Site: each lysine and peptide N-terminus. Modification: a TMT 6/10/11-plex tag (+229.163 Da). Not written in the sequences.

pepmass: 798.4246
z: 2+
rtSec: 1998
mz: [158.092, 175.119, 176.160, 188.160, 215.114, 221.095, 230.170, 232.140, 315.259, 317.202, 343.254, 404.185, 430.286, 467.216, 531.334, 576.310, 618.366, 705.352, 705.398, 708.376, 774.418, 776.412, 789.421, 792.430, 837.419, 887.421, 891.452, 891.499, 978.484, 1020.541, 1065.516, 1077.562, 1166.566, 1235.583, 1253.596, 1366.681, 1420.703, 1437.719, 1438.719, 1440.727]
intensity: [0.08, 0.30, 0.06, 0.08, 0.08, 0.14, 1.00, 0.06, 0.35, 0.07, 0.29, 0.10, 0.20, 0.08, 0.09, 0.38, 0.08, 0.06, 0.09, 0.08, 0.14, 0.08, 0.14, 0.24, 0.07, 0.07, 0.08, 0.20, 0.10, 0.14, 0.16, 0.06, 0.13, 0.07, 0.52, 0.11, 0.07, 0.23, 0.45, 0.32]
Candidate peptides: {"ISTSSSVEGSTVGR": "99%"}
Elemental formula: C62[13C]4H115N18[15N]O26
Cleavages seen: 11 of 13
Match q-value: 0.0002
From protein: Conserved oligomeric Golgi complex subunit 3 (Cog3, Q961G1)
Position in protein: 840-853
Protein's organism: Drosophila melanogaster
Identified fragments:
y1-NH3: 158.092
y1: 175.119
y2-NH3: 215.114
tag ion: 230.170
y2: 232.140
a1: 315.259
b1: 343.254
b2: 430.286
b3: 531.334
y6: 576.310
b4: 618.366
y7: 705.352
b5: 705.398
b6-H2O: 774.418
precursor-H2O(2+): 789.421
b6: 792.430
y9: 891.452
b7: 891.499
y10: 978.484
b8: 1020.541
y11: 1065.516
b9: 1077.562
y12: 1166.566
y13-H2O: 1235.583
y13: 1253.596

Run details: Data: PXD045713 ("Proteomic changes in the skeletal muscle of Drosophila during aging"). Biological source: Drosophila melanogaster. Sample conditions: run type: fraction series; strain: w1118; material: thorax (skeletal muscle), male; mixed conditions: age 1 week and 8 weeks; fraction: 14. Digestion: trypsin. Acquired on Orbitrap Fusion with HCD.